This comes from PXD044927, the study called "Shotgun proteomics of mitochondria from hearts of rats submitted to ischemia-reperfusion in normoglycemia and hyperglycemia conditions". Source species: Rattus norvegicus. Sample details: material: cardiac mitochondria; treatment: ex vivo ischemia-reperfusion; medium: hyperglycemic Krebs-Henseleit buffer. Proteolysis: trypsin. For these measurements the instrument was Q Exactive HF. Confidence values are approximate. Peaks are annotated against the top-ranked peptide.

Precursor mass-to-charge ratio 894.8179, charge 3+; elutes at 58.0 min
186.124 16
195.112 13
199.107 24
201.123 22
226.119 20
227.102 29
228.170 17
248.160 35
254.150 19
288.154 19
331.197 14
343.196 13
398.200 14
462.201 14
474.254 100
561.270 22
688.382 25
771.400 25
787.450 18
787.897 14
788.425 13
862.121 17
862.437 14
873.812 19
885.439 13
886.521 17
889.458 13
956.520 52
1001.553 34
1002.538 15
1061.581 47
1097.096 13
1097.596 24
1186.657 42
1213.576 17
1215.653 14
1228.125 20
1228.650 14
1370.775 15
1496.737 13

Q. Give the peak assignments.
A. {"internal GK": 186.124, "internal PE-CO": 199.107, "internal VT": 201.123, "internal PE": 227.102, "b2": 228.170, "y2": 248.160, "b3": 343.196, "internal KDM[Oxidation]A": 462.201, "y4": 474.254, "b5": 561.270, "y6": 688.382, "b7": 771.400, "y7": 787.450, "y8": 886.521, "y18²⁺": 956.520, "y9": 1001.553, "y20²⁺": 1061.581, "y21²⁺": 1097.096, "y21²⁺ 13C": 1097.596, "y11": 1186.657, "b11": 1213.576, "y23²⁺": 1228.125, "y13": 1370.775, "b14": 1496.737}

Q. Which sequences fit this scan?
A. VKDM[Oxidation]APLPESEVALGKDVVTLPETK - near certain

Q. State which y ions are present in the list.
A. y2, y4, y6, y7, y8, y9, y11, y13, y18, y20, y21 and y23.

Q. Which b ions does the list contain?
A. b2, b3, b5, b7, b11 and b14.

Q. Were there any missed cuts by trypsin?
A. After K2 and K16; 2 in total.

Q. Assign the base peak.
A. The peak at m/z 474.254 comes from y4, that is, the last 4 residues (PETK), charge 1+.